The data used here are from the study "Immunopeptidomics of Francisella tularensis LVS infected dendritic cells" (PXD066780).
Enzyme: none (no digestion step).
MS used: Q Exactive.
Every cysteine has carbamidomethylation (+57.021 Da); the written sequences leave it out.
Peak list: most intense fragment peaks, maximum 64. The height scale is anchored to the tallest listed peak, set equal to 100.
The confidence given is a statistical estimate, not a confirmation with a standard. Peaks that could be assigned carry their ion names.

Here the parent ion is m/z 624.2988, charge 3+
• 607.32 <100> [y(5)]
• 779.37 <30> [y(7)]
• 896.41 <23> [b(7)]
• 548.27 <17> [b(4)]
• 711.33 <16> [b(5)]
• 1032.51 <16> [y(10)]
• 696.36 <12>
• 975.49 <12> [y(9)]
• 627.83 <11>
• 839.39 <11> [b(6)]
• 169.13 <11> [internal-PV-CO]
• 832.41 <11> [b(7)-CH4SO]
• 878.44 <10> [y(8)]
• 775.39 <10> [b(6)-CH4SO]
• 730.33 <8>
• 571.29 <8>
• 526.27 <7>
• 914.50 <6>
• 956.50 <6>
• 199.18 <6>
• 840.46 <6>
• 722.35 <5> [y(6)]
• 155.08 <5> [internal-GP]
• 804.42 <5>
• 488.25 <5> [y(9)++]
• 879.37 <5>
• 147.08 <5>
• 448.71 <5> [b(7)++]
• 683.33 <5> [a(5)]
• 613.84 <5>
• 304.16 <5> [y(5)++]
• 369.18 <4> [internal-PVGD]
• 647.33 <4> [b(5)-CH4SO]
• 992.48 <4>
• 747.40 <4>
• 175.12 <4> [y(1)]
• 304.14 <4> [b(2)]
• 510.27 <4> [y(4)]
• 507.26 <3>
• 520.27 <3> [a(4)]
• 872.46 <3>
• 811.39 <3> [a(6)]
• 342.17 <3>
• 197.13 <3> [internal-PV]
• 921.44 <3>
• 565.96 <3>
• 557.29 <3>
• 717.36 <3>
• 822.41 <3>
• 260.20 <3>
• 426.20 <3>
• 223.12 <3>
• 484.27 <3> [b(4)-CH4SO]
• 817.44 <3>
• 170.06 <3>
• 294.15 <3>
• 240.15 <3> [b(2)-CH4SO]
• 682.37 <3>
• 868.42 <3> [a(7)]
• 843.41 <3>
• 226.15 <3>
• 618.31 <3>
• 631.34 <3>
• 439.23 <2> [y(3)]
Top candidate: M[Oxidation]RPFYQGPVGDPATYR
P(correct): 0.90
Lower-ranked matches: -
Modified residues: oxidation on M1 | Share of listed intensity explained: 68% | Bond coverage: 12 of 15 | Source protein: Matrix metalloproteinase-25 (Mmp25, Q3U435) | Taxon: Mus musculus